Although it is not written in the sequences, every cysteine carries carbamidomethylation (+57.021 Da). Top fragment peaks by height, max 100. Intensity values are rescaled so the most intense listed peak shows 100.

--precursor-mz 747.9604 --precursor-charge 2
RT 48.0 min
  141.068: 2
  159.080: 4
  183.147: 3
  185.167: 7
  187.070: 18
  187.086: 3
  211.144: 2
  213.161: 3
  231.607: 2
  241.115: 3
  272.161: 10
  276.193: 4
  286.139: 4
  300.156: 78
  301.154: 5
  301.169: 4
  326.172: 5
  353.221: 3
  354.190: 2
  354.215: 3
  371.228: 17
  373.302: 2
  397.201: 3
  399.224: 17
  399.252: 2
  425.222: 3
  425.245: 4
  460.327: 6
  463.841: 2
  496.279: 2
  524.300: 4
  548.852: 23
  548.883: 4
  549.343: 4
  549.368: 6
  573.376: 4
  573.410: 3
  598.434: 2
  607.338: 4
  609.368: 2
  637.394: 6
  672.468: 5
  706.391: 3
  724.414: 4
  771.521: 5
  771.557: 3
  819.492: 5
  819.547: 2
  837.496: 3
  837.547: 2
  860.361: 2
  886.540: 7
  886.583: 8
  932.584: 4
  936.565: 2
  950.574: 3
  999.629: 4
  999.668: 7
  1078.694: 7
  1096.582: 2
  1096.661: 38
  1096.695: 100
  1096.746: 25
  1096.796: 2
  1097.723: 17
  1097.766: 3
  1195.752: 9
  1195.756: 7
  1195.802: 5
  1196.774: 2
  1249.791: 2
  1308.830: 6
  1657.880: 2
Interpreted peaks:
* 1096.695 = y10
* 300.156 = b3
* 548.852 = y10(2+)
* 187.070 = b2
* 371.228 = a4
* 399.224 = b4
* 272.161 = a3
* 1078.694 = y10-18
* 1195.756 = y11
* 1308.830 = y12
* 637.394 = PLDVVL internal
* 672.468 = y6
* 771.521 = y7
* 326.172 = PLD internal
* 999.629 = y9
* 183.147 = PL-28 internal
* 706.391 = b7-18
* 213.161 = LV internal
* 496.279 = b5
* 211.144 = PL internal
* 609.368 = b6
Best match: GELVPLDVVLSLLK (99%)
Modifications: none
Molecular formula: C70H123N15O20
Calculated monoisotopic mass: 1493.9069 Da
Explained intensity: 56%
Bond coverage: 7 of 13
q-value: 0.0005
From protein: adenylate kinase (T265_08007, A0A074ZLM8)
Species: Opisthorchis viverrini
Precursor neutral mass: 1493.906 Da
Order not shown by the fragments: G1-E2, V9-K14

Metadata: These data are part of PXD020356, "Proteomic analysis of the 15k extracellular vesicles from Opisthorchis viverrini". Material from Opisthorchis viverrini was analysed. Sample details: material: extracellular vesicles pelleting at 15,000 g (microvesicles); extract: EV cargo (luminal) proteins. Proteolytic enzyme: trypsin. Source instrument: TripleTOF 6600.